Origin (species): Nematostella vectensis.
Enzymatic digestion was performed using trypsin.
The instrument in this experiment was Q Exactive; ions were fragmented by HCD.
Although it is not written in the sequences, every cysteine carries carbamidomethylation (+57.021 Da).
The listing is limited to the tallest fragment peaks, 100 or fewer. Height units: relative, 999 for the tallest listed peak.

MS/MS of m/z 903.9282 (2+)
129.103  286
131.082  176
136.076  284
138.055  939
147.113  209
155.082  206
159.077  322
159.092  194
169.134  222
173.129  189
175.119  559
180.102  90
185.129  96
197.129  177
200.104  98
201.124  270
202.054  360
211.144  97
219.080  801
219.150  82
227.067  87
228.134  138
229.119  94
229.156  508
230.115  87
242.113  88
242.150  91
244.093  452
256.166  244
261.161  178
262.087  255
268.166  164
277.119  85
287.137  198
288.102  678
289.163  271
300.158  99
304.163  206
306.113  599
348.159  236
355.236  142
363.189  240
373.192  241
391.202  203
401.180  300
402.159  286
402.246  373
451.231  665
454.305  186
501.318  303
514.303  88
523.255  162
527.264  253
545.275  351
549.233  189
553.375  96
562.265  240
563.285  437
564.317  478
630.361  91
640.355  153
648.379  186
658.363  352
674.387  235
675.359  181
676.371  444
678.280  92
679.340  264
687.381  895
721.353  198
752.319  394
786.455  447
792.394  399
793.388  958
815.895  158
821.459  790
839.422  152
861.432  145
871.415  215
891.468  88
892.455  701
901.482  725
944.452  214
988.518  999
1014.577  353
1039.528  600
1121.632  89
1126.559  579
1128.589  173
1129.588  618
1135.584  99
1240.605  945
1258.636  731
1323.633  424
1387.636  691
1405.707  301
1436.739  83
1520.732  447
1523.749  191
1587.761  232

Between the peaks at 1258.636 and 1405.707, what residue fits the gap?
Here the gap is 147.071, a match for phenylalanine (F) with its residue mass of 147.068.

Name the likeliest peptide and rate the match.
* SAQDFEDLDVGEVLNR: 0.90

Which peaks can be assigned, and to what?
{"131.082": "a2", "159.077": "b2", "175.119": "y1", "287.137": "b3", "289.163": "y2", "402.159": "b4", "402.246": "y3", "501.318": "y4", "549.233": "b5", "630.361": "y5", "678.280": "b6", "687.381": "y6", "786.455": "y7", "815.895": "y14-18^2", "901.482": "y8", "1014.577": "y9", "1129.588": "y10", "1240.605": "y11-18", "1258.636": "y11", "1405.707": "y12", "1520.732": "y13"}

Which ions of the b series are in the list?
b2, b3, b4, b5 and b6.

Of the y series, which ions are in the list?
y1, y2, y3, y4, y5, y6, y7, y8, y9, y10, y11, y12 and y13.